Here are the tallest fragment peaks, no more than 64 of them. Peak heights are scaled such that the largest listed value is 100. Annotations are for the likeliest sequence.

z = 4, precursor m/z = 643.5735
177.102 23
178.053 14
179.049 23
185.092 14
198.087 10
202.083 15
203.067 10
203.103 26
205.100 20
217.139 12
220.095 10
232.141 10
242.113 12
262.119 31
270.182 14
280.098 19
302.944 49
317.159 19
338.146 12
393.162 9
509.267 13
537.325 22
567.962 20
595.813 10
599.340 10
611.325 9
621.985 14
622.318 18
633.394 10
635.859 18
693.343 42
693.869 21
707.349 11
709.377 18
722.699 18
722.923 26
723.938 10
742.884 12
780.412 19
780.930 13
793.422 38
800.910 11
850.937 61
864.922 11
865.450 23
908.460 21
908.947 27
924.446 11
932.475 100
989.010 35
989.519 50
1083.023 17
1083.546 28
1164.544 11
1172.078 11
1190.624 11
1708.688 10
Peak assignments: {"537.325": "y4", "780.412": "y6 +NE", "635.859": "y10^2+", "793.422": "y13^2+ +SLD", "850.937": "y14^2+ +D", "932.475": "y15^2+ +Y", "621.985": "y15^3+", "989.010": "y16^2+ +I", "1083.023": "y18^2+ +GM", "203.103": "b2 +TT", "185.092": "b2-H2O", "242.113": "b3-H2O", "262.119": "int(GFG)", "393.162": "int(GFGM)", "622.318": "y15^3+ 13C", "989.519": "y16^2+ 13C"}
Call: TTGFGMIYDSLDYAKKNEPKHR 0.90
Chemical formula: C114H175N31O35S; Calculated mass: 2570.2588 Da; Mass error: +2.4 ppm; Intensity explained: 42%; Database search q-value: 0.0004; From protein: Small ribosomal subunit protein eS24 (RPS24, P62847); Location: 69-90; Species: Homo sapiens; Stretches of unproven order: G3-F4, G5-M6, S10-D12, Y13-K16, N17-E18, P19-R22

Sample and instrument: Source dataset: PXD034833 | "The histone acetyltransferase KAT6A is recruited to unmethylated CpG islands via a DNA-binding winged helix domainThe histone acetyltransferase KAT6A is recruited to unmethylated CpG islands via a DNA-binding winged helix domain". Sampled organism(s): Homo sapiens. Recorded for this sample: strain: HEK293; material: cells; extract: FLAG immunoprecipitation. Proteins were digested with trypsin. Instrument used: Q Exactive HF. Fragmentation used: HCD.